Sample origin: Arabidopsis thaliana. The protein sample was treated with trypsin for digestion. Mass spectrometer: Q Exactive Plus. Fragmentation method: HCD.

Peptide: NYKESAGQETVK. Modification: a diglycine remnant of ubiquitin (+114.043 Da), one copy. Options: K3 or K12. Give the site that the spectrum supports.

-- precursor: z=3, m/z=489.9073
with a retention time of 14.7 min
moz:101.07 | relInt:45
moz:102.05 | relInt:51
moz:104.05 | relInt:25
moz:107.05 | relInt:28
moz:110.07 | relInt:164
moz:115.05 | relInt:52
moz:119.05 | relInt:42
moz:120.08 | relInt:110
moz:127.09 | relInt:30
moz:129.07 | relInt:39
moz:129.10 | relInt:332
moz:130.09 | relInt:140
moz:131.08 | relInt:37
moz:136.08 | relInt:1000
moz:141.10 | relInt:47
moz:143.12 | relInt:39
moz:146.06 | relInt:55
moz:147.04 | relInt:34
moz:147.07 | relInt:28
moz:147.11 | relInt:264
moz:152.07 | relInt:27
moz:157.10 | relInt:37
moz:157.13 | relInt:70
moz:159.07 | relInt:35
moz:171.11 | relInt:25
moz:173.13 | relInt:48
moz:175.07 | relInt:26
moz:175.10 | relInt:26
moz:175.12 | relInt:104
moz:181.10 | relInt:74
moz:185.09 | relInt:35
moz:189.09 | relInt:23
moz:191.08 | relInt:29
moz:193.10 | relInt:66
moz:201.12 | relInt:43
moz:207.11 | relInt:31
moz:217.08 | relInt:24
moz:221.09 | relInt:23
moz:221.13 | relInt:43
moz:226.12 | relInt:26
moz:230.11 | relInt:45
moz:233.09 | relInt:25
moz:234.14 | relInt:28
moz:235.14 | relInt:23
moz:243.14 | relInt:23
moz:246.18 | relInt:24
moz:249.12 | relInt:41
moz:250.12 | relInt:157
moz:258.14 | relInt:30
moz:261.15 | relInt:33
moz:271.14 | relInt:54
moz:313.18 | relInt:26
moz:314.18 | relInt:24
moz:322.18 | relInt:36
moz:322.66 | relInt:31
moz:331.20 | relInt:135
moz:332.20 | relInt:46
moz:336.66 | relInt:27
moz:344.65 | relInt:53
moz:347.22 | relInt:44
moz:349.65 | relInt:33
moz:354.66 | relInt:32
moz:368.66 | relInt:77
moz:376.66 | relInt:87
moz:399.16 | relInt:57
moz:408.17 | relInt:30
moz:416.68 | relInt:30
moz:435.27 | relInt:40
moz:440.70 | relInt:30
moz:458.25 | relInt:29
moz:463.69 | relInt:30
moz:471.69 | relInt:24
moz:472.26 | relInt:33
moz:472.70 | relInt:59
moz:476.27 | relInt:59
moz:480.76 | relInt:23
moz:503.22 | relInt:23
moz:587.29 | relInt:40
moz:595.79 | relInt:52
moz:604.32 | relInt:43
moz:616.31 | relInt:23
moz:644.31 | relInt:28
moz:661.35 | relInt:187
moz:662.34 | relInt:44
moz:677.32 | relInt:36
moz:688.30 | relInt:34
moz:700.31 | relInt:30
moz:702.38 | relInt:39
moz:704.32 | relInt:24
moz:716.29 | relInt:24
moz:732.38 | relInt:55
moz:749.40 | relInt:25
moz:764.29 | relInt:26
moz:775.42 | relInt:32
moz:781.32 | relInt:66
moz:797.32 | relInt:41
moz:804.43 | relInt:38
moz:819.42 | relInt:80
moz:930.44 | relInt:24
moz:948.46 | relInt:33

There is a fit between y1 at 147.11, y6 at 661.35 and y8 at 819.42 and K3, and none between y1 at 147.11, y6 at 661.35 and y8 at 819.42 and K12. The residue carrying it is K3: NYK(gg)ESAGQETVK.

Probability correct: 0.99
Assigned peaks:
Y immonium: 136.08
y1-H2O: 129.10
y1: 147.11
y6: 661.35
a2: 250.12
y1-NH3: 130.09
y8: 819.42
b5++: 368.66
y4: 476.27
y7: 732.38
y10++: 595.79
E immonium: 102.05
Q immonium: 101.07
y3: 347.22
y5: 604.32
y5-NH3: 587.29
y11++: 677.32
y9: 948.46
y6-NH3++: 322.66
y4-H2O: 458.25
y6-NH3: 644.31
y2: 246.18
y9-H2O: 930.44
b3-NH3: 503.22